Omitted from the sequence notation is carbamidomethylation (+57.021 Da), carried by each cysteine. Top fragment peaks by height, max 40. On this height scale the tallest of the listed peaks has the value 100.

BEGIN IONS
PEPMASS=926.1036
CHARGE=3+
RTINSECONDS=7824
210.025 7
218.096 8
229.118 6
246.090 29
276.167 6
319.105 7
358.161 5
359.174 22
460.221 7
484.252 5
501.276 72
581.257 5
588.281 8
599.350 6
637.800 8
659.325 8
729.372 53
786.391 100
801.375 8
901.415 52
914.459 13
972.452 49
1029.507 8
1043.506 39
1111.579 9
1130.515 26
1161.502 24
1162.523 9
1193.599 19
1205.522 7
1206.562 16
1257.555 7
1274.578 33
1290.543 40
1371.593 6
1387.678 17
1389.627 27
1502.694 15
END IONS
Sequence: NMITGAAQMDGAILVCSAADGPMPQTR
How sure: very strong
Also possible: none in contention
Modifications: only the fixed ones
Chemical formula: C113H190N34O39S4
Bond coverage: 17 of 26
Source protein: Elongation factor Tu (tufA, P09591)
Residues: 91-117
Measured neutral mass: 2775.289 Da
Order taken from the database: N1-M2, G5-A6, Q8-A12, P22-M23, P24-Q25, T26-R27
Fragment annotation:
786.391: y7
501.276: y4
729.372: y6
901.415: y8
972.452: y9
1290.543: y12
1043.506: y10
1274.578: b13
246.090: b2
1389.627: y13
1130.515: y11
1161.502: b12
359.174: b3
1387.678: b14
1502.694: y14
659.325: b7
218.096: a2
588.281: b6
1257.555: b13-NH3
319.105: internal-CSA
460.221: b4
1371.593: y13-H2O
276.167: y2
484.252: y4-NH3

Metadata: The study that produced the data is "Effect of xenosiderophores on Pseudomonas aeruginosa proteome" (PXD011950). The sample is from Pseudomonas aeruginosa PAO1. The sample: strain: PAO1; material: cell lysate; medium: iron-starvation medium. The digestion used trypsin. Spectra were acquired on Q Exactive.